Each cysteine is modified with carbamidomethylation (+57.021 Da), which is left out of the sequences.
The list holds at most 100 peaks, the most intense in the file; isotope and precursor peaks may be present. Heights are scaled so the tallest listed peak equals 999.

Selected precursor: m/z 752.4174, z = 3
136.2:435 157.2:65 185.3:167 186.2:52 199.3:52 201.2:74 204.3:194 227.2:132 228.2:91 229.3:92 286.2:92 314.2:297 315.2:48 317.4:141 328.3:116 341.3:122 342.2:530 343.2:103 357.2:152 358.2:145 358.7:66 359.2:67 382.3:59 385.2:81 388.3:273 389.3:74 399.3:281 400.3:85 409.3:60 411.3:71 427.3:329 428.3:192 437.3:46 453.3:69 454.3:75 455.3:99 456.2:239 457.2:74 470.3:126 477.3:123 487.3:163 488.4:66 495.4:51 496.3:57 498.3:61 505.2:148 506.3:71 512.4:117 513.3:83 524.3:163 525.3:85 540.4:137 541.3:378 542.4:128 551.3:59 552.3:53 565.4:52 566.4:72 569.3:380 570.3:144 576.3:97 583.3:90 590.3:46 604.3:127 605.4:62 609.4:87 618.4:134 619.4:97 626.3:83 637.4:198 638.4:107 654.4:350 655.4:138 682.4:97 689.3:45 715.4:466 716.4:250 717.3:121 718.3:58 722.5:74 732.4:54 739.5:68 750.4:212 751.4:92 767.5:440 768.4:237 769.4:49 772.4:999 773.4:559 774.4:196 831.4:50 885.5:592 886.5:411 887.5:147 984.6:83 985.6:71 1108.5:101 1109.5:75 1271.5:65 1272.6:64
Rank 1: LAELINLPEDYVIGPMVAIGK
Probability correct: 99%
Modifications: none
Elemental formula: C104H171N23O30S
Calculated mass: 2254.2283 Da
Precursor error: +0.9 ppm
Intensity explained: 53%
Bonds covered: 16 of 20
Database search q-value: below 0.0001
Protein: Nitroreductase (Tery_2657, Q111H3)
Protein's organism: Trichodesmium erythraeum
Order not shown by the fragments: L1-A2, P8-D10, G20-K21
Matched peaks: imm. Y at 136.2; a2 at 157.2; b2 at 185.3; y2 at 204.3; a3 at 286.2; b3 at 314.2; y3 at 317.4; y4 at 388.3; y4 isotope at 389.3; a4 at 399.3; b4-H2O at 409.3; b4 at 427.3; y5-NH3 at 470.3; y5 at 487.3; y5 isotope at 488.4; a5 at 512.4; b5 at 540.4; y6 at 618.4; b6-NH3 at 637.4; b6-NH3 isotope at 638.4; b6 at 654.4; b6 isotope at 655.4; y7 at 715.4; y7 isotope at 716.4; b7 at 767.5; b7 isotope at 768.4; y8 at 772.4; y8 isotope at 773.4; y9 at 885.5; y9 isotope at 886.5; y10 at 984.6; b10 at 1108.5; b10 isotope at 1109.5

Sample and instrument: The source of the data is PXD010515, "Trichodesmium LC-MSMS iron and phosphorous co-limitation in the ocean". Sampled organism(s): Trichodesmium erythraeum IMS101. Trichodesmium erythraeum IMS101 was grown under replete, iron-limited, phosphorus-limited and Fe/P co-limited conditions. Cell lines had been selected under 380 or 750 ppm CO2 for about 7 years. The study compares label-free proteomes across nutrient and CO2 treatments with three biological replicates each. Proteins were subjected to digestion with trypsin. The peptides were measured on Orbitrap Fusion. Low-resolution MS/MS; allow 0.5 m/z on fragment masses.